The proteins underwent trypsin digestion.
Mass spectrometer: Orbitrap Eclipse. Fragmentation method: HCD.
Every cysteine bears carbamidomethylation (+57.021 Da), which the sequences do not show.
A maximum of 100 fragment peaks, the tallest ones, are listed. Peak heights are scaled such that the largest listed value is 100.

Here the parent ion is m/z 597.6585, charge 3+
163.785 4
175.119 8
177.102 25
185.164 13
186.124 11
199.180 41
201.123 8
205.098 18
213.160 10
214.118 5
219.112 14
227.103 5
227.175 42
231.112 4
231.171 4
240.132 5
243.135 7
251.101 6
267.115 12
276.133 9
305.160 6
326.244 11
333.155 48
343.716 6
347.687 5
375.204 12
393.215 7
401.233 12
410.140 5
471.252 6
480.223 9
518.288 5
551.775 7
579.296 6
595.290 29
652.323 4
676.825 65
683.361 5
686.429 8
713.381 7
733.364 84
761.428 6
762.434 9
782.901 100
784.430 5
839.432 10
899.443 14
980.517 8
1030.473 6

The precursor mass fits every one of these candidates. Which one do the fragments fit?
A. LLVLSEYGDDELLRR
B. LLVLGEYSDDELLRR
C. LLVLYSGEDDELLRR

Answer: C, LLVLYSGEDDELLRR. How many b and y ions match? 10 for A, 10 for B and 12 for C.

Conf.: very high
Assignments:
  175.119 y1
  686.429 y5
  343.716 y5^2
  401.233 y6^2
  551.775 y9^2
  595.290 y10^2
  676.825 y11^2
  733.364 y12^2
  782.901 y13^2
  839.432 y14^2
  227.175 b2
  326.244 b3
  784.430 y6-NH3
  199.180 a2
  185.164 int(LV-CO)
  213.160 int(LV)
  243.135 int(EL)
  251.101 int(YS)